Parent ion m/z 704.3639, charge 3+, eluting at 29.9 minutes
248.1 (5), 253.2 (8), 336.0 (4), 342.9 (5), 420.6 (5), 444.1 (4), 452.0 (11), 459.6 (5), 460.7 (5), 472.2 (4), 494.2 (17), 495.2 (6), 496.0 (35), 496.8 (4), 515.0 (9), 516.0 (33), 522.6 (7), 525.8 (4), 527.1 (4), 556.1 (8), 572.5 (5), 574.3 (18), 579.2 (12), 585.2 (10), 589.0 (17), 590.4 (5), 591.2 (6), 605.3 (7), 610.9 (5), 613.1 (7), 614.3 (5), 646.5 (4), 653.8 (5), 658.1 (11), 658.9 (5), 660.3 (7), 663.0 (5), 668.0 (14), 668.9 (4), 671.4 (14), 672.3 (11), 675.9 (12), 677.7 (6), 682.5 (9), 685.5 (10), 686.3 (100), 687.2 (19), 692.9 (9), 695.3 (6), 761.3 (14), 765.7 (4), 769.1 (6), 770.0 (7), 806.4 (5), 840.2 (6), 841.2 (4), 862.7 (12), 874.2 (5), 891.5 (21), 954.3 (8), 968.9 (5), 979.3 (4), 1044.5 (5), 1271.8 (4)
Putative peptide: [TMT6plex]-IEC[Carbamidomethyl]EIK[Acetyl]INHEGEVNR (prob. 0.99)
Modifications: a TMT 6/10/11-plex tag on the N-terminus, carbamidomethylation on C3 and acetylation on K6; Monoisotopic mass: 2110.0680 Da; Explained intensity: 39%; Backbone bonds with an ion: 9 of 14; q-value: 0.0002; Source protein: Histone-binding protein RBBP7 (RBBP7, Q16576); Position in protein: 114-128; Precursor neutral mass: 2110.070 Da
Peaks accounted for: 420.6 y7²⁺ | 472.2 b2 | 494.2 y12³⁺ | 556.1 y5-H2O | 574.3 y5 | 579.2 b7²⁺ | 675.9 y11²⁺ | 686.3 y6-NH3 | 687.2 y6-NH3+i | 761.3 b4 | 840.2 y7 | 862.7 b12²⁺ | 954.3 y8 | 968.9 b14²⁺ | 1044.5 b6 | 1271.8 b8

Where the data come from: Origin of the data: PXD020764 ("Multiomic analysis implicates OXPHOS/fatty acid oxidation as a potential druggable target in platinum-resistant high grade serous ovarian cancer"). The origin of the sample is Homo sapiens. The sample: material: cells; health: high grade serous ovarian cancer; extract: acetyl-lysine peptide enrichment (acetylome); multiplexed conditions: cell line pairs (platinum-sensitive and resistant), carboplatin 8 h, 24 h or vehicle, plus bridge channel. The protease used was trypsin. Acquisition: CID on Orbitrap Fusion. Fragment masses are of low resolution, good to about 0.5 m/z.